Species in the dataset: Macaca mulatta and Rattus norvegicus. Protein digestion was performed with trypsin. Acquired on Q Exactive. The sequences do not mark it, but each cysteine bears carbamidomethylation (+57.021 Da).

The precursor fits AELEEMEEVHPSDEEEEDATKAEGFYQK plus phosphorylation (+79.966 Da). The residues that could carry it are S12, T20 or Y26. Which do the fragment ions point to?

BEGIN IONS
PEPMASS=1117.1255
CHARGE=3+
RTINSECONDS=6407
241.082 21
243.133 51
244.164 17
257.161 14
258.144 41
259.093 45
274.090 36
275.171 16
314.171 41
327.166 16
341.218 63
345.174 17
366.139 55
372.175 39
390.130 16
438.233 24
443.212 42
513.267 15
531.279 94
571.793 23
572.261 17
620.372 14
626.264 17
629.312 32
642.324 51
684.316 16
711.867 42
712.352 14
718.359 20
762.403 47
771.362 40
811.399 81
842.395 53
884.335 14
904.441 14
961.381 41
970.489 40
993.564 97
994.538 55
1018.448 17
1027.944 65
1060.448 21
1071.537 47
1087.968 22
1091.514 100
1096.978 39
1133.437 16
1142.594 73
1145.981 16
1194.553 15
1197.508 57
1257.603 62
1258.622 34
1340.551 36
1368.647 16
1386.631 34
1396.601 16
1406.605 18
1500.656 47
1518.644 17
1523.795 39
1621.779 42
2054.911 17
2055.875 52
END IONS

So it is S12: AELEEMEEVHPS(ph)DEEEEDATKAEGFYQK. The signal assigned to y9 at 1071.537, y10 at 1142.594 and y11 at 1257.603 is compatible with S12 and not with T20. The modification must be on S12, not on Y26, to fit y7 at 842.395, y10 at 1142.594 and y11 at 1257.603.

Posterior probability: 99%
Peaks accounted for:
y2-H2O	257.16
y2-NH3	258.14
y2	275.17
b3	314.17
int ELE	372.18
int EEM	390.13
y3	438.23
b4	443.21
y10++	571.79
b5	572.26
y11++	629.31
y5	642.32
y6	771.36
y7	842.40
b8	961.38
y8	970.49
y18-H3PO4++	1027.94
b9	1060.45
y9	1071.54
y10	1142.59
b10	1197.51
y11	1257.60
y23-H3PO4++	1340.55
y12-H2O	1368.65
y12	1386.63
y18-H3PO4	2054.91